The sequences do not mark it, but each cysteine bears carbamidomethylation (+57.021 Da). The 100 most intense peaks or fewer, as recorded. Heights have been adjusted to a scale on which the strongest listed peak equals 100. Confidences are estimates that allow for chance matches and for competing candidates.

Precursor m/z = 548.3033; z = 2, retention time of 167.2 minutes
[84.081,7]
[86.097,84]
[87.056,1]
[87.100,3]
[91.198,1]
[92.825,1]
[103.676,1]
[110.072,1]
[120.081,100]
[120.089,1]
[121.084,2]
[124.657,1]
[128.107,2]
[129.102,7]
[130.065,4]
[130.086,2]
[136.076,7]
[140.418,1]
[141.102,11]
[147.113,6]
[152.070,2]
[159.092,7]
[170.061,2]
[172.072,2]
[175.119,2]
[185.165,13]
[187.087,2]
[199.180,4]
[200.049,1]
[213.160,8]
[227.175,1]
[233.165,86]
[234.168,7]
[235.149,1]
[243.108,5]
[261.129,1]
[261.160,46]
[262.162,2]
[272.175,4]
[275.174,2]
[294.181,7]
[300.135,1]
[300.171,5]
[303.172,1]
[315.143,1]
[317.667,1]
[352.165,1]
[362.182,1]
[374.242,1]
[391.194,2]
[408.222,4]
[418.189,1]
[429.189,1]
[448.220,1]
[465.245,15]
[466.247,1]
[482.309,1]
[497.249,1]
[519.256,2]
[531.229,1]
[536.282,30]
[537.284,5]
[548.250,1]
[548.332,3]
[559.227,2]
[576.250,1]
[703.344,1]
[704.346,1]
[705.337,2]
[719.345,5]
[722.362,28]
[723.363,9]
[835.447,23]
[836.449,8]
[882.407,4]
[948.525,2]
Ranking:
#1 FLLWAGNFK (confidence 99%)
Error: +0.7 ppm
Source protein: Family with sequence similarity 162 member A (FAM162A, A0A674GIH1)
Taxon: Taeniopygia guttata
Observed mass: 1094.592 Da
Peak assignments:
imm(F) 120.08
a_2 233.17
imm(L/I) 86.10
b_2 261.16
y_5 536.28
y_6 722.36
y_7 835.45
y_4 465.25
y_6 13C 723.36
y_7 13C 836.45
imm(W) 159.09
y_2 294.18
imm(K-NH3) 84.08
a_2 13C 234.17
y_1-H2O 129.10
y_1 147.11
y_5 13C 537.28
AGN internal 243.11
LW internal 300.17
LW-CO internal 272.18
LL-CO internal 199.18
y_3 408.22
imm(L/I) 13C 87.10
imm(F) 13C 121.08
b_2 13C 262.16
y_3-NH3 391.19
y_8 948.53
y_6-NH3 705.34
GN internal 172.07
y_1-NH3 130.09
y_5-NH3 519.26
LL internal 227.18
y_4-NH3 448.22
imm(N) 87.06
b_3 374.24
y_4 13C 466.25
WAG internal 315.14
WAGN internal 429.19

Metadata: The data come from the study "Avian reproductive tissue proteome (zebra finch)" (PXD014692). The material is from Taeniopygia guttata. Recorded for this sample: run type: fraction series; extract: RIPA buffer protein extract, SDS-PAGE in-gel tryptic digest. Cleaved with trypsin. The fragmentation method was HCD, and the measurements were made on Q Exactive.